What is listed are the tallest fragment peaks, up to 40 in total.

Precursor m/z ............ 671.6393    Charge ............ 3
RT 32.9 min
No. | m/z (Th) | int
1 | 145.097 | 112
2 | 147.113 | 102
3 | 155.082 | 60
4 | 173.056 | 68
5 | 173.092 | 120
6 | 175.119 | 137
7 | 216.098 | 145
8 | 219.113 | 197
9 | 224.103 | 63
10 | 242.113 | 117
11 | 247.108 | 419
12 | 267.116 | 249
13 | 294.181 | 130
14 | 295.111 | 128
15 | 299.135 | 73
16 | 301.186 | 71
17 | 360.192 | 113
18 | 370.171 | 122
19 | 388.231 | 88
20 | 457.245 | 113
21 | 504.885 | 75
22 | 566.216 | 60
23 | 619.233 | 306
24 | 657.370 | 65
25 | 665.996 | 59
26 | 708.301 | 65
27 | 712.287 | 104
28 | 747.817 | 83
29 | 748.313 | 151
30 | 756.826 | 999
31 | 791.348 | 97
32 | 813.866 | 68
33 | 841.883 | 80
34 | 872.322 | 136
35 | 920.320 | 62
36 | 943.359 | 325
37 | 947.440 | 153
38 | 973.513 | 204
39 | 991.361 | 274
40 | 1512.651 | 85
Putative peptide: ATSAGIPC[Carbamidomethyl]NGHGVC[Carbamidomethyl]QDNVR [strong]
Modifications: carbamidomethylation on C8 and carbamidomethylation on C14; Elemental formula: C79H129N29O29S2; Precursor mass error: +0.4 ppm; Share of listed intensity explained: 44%; Bond coverage: 8 of 18; Protein: High cysteine membrane protein (GL50803_0025238, A8BE67); Location: 601-619; Observed mass: 2011.896 Da; Stretches of unproven order: A1-T2, S3-A4, G5-I6, C8-H11, G12-V13, C14-D16, N17-V18
Fragment matches:
a(2)	145.097
b(2)-H2O	155.082
b(2)	173.092
y(1)	175.119
internal-SAG	216.098
b(3)-H2O	242.113
b(5)-H2O	370.171
y(3)	388.231
internal-PC[Carbamidomethyl]NGH	566.216
y(12)²⁺	708.301
y(13)-H2O²⁺	747.817
y(13)-NH3²⁺	748.313
y(13)²⁺	756.826
y(6)	791.348
y(15)²⁺	841.883
y(8)	947.440
y(13)	1512.651

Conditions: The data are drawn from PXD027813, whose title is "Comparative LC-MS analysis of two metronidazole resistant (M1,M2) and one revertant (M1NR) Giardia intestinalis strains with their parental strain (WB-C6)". The sample was obtained from Giardia lamblia ATCC 50803. Sample details: material: trophozoite cells; medium: TYI-S-33; strain: WB-C6; genotype: parental, metronidazole sensitive. The sample was digested using trypsin. Spectra from Q Exactive Plus, fragmentation method HCD.